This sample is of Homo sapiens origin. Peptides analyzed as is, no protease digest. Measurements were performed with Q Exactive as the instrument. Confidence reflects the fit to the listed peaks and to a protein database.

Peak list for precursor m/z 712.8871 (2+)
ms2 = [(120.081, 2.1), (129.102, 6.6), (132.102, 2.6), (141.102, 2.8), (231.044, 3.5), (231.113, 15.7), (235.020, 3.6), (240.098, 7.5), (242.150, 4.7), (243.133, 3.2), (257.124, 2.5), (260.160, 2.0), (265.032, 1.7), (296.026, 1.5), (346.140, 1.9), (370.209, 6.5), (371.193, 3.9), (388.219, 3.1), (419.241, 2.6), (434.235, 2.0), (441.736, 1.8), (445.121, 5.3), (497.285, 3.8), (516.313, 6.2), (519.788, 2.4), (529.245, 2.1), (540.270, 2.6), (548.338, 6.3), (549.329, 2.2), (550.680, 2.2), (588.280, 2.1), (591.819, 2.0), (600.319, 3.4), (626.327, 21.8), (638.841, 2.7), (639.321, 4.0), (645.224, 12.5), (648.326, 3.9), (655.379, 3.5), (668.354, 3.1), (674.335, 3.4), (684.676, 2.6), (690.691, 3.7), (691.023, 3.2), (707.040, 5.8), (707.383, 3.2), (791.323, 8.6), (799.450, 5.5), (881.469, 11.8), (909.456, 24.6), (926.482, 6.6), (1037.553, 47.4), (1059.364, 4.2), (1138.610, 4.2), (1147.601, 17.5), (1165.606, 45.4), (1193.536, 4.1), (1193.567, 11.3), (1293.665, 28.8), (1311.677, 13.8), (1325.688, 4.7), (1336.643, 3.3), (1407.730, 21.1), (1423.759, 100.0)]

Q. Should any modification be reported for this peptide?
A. Modifications to report: none.

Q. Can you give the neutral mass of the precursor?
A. Evaluating 2 × (m/z − 1.00728) gives 1423.760 Da.

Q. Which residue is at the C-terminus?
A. L/I = leucine or isoleucine.

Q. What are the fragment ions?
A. b_9 (1037.55), b_10 (1165.61), b_11 (1293.67), b_8 (909.46), b_6 (626.33), b_10-H2O (1147.60), y_3-H2O (370.21), y_4 (516.31), y_6 (799.45), y_11 (1325.69), y_2-H2O (242.15), y_3-NH3 (371.19), b_5 (497.29), y_2-NH3 (243.13), int(PWKQQ) (668.35), y_3 (388.22), y_1 (132.10), y_2 (260.16)

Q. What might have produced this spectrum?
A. VPRGSEPWKQQL - 99%

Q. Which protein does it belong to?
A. NF-kappa-B inhibitor alpha (NFKBIA, P25963), residues 59 to 70.